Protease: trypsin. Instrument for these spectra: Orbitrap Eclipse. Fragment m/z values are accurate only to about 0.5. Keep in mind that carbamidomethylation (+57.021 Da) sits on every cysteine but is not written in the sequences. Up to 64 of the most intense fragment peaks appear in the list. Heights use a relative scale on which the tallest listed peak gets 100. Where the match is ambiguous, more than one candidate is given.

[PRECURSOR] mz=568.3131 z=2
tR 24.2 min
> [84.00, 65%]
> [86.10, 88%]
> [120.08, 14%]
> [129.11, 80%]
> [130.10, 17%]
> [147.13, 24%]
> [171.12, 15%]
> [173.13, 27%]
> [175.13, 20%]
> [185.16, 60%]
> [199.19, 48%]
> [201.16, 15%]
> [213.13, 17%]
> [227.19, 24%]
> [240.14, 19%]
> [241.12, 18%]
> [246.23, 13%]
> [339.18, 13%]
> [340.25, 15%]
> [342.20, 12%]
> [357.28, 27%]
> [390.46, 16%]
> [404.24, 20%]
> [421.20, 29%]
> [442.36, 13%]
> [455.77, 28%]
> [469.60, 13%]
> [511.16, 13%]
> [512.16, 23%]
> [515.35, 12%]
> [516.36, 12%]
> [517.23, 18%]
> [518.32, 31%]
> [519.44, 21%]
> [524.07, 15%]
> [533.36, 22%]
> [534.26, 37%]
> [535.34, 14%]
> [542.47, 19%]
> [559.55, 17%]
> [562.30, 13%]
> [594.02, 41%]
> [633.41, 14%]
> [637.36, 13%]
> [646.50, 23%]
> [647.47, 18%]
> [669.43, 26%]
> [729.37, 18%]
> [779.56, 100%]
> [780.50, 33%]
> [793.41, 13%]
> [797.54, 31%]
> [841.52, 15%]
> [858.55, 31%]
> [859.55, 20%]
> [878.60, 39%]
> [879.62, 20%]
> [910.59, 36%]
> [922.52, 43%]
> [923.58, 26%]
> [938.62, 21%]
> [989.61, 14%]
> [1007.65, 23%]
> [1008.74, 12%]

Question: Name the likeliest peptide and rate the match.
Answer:
  KEVPYCIVK, probability 0.99

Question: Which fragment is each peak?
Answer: y1 at 147.13; y2 at 246.23; y4 at 519.44; y6 at 779.56; y6++ at 390.46; y7 at 878.60; y8 at 1007.65; b3 at 357.28; b8 at 989.61; y1-H2O at 129.11; b2-H2O at 240.14; b3-NH3 at 340.25; prec-H2O++ at 559.55; imm(L/I) at 86.10; y6 isotope at 780.50; y7 isotope at 879.62; y8 isotope at 1008.74

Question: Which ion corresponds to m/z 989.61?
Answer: m/z 989.61 is b8: the first 8 residues (KEVPYCIV), charge 1+.

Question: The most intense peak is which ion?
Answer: m/z 779.56 is due to y6, that is, the last 6 residues (PYCIVK), charge 1+.